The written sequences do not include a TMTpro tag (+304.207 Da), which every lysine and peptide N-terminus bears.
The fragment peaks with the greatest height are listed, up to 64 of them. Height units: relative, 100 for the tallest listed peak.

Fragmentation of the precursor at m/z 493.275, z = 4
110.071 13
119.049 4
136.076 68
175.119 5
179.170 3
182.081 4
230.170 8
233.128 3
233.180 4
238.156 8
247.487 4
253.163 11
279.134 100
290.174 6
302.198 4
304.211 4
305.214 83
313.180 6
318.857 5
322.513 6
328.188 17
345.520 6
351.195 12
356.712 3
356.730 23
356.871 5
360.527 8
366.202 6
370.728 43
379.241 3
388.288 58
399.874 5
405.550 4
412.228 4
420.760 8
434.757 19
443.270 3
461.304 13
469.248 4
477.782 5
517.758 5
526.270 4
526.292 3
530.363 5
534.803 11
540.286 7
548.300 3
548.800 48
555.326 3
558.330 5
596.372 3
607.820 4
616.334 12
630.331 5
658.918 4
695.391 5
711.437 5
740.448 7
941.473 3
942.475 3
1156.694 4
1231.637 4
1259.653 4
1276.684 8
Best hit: R[+28.0313]GGHQNNYKPY
Chance of being right: 85%
Next best: -
Modified residues: dimethylation on R1 | Matched intensity: 59% | Bond coverage: 8 of 10 | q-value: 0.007 | Protein match: Heterogeneous nuclear ribonucleoprotein A/B (HNRNPAB, Q99729) | Organism: Homo sapiens | Observed mass: 1969.071 Da | Order not shown by the fragments: R1-G3
Labelled peaks:
y1 182.081
y2 279.134
y3 711.437
b3 2+ 302.198
b4 740.448
b4 2+ 370.728
b4 3+ 247.487
b5 2+ 434.757
b5 3+ 290.174
b6 3+ 328.188
b7 2+ 548.800
b7 3+ 366.202
b8 1259.653
b8 2+ 630.331
b7-NH3 2+ 540.286
internal KP 530.363
internal YK 596.372
imm H 110.071
imm Y 136.076
whole tag 305.214

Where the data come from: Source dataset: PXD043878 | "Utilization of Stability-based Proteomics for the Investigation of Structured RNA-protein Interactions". The specimen is from Homo sapiens. Conditions of this sample: strain: LNCaP; material: nuclear lysate. Cleavage enzyme: trypsin. The spectra come from Orbitrap Exploris 480, and fragmentation was by HCD.